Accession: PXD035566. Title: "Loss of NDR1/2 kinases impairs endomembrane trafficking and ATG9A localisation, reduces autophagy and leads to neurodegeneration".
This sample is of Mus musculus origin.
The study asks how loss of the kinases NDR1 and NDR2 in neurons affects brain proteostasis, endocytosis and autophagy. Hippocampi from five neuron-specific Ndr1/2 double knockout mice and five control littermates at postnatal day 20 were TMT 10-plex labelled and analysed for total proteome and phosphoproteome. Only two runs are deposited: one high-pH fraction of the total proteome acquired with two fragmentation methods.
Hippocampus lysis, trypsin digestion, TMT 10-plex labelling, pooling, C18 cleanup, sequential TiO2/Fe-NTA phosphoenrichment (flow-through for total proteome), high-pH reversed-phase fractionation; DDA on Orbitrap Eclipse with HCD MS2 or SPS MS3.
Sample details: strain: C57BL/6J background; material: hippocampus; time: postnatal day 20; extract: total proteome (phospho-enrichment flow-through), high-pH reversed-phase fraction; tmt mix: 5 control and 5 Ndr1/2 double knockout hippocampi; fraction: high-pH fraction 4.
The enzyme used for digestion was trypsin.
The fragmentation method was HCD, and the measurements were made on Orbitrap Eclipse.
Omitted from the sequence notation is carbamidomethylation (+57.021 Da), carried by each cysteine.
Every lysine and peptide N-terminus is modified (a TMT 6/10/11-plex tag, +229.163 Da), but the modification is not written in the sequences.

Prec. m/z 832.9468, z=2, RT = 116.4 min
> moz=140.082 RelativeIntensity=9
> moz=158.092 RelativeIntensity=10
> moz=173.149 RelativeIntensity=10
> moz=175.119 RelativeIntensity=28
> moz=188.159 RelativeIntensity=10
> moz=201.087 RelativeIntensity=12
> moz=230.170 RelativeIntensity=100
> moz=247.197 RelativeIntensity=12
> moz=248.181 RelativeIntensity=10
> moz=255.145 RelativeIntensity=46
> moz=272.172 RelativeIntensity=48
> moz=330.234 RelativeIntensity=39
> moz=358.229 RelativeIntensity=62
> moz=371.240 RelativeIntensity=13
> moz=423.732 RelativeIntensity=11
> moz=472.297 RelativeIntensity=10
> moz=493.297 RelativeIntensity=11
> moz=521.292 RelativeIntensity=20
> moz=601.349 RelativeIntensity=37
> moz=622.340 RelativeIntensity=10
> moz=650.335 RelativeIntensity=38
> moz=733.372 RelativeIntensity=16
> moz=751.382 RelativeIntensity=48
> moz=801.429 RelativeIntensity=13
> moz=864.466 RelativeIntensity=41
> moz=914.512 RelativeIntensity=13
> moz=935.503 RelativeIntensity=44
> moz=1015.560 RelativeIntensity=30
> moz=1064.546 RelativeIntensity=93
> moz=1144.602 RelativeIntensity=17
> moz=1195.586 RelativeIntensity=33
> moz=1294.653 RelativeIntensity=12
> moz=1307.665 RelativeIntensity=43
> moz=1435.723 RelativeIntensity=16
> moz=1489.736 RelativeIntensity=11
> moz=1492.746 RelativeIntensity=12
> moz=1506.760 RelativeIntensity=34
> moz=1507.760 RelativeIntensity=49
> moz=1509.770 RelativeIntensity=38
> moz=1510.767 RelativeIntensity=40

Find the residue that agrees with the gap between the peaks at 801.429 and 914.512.
The match is leucine or isoleucine (L/I): gap 113.083, residue mass 113.084.

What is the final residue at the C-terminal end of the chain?
R, that is, arginine.

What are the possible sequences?
QYETLAEMVVPR - 0.99

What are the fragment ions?
230.17 [cleaved tag], 1064.55 [b7], 358.23 [b1], 751.38 [b4], 272.17 [y2], 255.15 [y2-17], 935.50 [b6], 1307.67 [y11], 864.47 [b5], 330.23 [a1], 650.34 [b3], 601.35 [y5], 1195.59 [b8], 1015.56 [y9], 175.12 [y1], 521.29 [b2], 1144.60 [y10], 733.37 [b4-18], 801.43 [y7], 914.51 [y8], 371.24 [y3], 1294.65 [b9], 201.09 [int AE], 493.30 [a2], 158.09 [y1-17], 622.34 [a3]

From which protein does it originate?
V-type proton ATPase subunit C 1 (Atp6v1c1, Q9Z1G3), residues 200 to 211.

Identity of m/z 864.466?
m/z 864.466 is identified as b5, representing the first 5 residues (QYETL), charge 1+.